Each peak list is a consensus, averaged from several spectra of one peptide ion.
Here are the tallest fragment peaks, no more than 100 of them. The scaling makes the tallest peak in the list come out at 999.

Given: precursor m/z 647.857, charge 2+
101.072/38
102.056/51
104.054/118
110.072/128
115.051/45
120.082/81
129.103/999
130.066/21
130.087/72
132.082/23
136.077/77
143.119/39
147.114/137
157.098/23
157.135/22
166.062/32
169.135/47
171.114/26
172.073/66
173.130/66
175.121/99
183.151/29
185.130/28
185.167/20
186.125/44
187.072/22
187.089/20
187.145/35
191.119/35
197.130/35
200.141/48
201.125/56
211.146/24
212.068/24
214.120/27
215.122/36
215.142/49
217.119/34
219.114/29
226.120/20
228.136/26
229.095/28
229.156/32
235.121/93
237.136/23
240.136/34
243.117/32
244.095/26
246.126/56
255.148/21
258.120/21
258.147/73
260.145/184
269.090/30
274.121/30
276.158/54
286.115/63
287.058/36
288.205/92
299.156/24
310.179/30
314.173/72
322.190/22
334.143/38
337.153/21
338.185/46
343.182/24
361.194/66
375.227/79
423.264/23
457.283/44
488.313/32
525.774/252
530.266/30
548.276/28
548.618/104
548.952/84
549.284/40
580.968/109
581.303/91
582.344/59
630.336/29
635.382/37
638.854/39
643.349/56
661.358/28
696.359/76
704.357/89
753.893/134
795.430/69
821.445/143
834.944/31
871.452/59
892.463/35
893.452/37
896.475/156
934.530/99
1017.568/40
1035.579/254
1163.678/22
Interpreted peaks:
147.114,y1 +K
276.158,y2 +E
375.227,y3 +V
488.313,y4 +I
635.382,y5 +F
821.445,y7 +GE
934.530,y8 +L
1035.579,y9 +T
1163.678,y10 +K
582.344,y10²⁺
260.145,b2 +MK
361.194,b3 +T
129.103,y1-H2O
130.087,y1-NH3
258.147,y2-H2O
1017.568,y9-H2O
243.117,b2-NH3
343.182,b3-H2O
638.854,precursor-H2O²⁺
334.143,internal-GEF
102.056,E immonium
104.054,M immonium
120.082,F immonium
Likeliest peptide: MKTLGEFIVEK
P(correct): 99%
Formula: C59H99N13O17S; Species: Escherichia coli; Stretches of unproven order: G5-E6

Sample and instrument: Sample: Escherichia coli. Fragmentation used: HCD.